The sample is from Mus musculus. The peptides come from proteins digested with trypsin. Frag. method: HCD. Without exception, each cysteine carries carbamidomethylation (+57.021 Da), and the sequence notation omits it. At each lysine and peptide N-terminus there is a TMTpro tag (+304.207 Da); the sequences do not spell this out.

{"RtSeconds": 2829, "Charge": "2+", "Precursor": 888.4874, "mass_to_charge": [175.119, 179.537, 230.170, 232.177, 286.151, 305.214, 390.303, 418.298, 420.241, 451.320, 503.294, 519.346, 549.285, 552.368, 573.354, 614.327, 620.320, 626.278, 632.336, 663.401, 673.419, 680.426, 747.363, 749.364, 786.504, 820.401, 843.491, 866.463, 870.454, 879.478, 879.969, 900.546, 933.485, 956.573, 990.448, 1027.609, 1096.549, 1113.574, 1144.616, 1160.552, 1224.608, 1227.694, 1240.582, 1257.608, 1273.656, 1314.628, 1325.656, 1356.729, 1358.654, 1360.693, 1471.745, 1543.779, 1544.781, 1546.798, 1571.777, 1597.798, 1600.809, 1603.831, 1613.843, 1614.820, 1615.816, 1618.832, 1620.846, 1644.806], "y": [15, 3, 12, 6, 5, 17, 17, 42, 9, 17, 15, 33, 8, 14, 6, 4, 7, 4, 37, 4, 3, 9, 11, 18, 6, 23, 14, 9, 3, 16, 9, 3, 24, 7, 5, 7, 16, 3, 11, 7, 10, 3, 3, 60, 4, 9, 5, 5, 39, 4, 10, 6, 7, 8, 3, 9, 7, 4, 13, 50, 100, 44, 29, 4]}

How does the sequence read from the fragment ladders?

Given a precursor m/z of 888.4874 and a charge of 2+, the neutral mass equals 1774.960 Da.

The y series goes from the C-terminus, and its starting value is water plus a proton (19.018):
y1 451.320: +432.302 = K(+304.21)
y2 552.368: +101.048 = T
y3 680.426: +128.058 = Q
y4 843.491: +163.065 = Y
y5 956.573: +113.082 = L/I
y6 1027.609: +71.036 = A
y8 1227.694: +200.085 = a gap that fits A + E (order open)
y9 1356.729: +129.035 = E
How far from the last y ion to MH+? 419.24 = D with the terminal +304.21

b ions read from the N-terminal end; the starting point is a proton (1.007):
b1 420.241: +419.234 = D with the terminal +304.21
b2 549.285: +129.044 = E
b3 620.320: +71.035 = A
b4 749.364: +129.044 = E
b5 820.401: +71.037 = A
b6 933.485: +113.084 = L/I
b7 1096.549: +163.064 = Y
b8 1224.608: +128.059 = Q
b9 1325.656: +101.048 = T
Step from the final b ion to the whole peptide (MH+ - H2O): 432.30 = K(+304.21)

The peptide matched here is DEAEALYQTK; its mass is calculated as 1774.960 Da. Telling L from I takes more than these masses.

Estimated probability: 99%
Fragment matches: 451.320: y1, 552.368: y2, 680.426: y3, 843.491: y4, 956.573: y5, 1027.609: y6, 1227.694: y8, 1356.729: y9, 420.241: b1, 549.285: b2, 620.320: b3, 749.364: b4, 820.401: b5, 933.485: b6, 1096.549: b7, 1224.608: b8, 1325.656: b9, 663.401: y3-NH3, 879.478: p-H2O++, 879.969: p-NH3++, 305.214: tag ion